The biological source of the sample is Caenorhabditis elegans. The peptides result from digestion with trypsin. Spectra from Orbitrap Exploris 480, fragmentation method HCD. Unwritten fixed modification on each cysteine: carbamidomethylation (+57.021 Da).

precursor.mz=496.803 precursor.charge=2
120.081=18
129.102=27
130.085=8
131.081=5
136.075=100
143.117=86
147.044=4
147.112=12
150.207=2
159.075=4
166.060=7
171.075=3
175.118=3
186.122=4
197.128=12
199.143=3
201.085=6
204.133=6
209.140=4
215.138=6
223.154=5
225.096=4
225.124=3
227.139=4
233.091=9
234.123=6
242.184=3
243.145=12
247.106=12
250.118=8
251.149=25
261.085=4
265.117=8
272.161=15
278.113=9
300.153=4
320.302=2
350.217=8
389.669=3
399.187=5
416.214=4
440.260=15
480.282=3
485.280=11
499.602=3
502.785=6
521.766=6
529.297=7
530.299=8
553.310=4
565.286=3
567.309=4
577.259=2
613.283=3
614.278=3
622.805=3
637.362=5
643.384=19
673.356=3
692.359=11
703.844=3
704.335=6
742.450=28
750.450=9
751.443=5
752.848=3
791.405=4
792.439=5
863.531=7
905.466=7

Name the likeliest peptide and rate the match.
LHVLLNAGR (0.98)

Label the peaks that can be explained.
y_1 (175.118); y_5 (530.299); y_6 (643.384); y_7 (742.450); y_8++ (440.260); b_2 (251.149); b_3 (350.217); a_2 (223.154)

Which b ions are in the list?
b2 and b3.

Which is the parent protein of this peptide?
Signal recognition particle subunit SRP72 (srpa-72, P91240), residues 366 to 374.

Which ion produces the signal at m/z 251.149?
Ion: b_2. m/z: 251.149. Corresponds to the first 2 residues (LH), charge 1+.

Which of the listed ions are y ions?
y1, y5, y6, y7 and y8.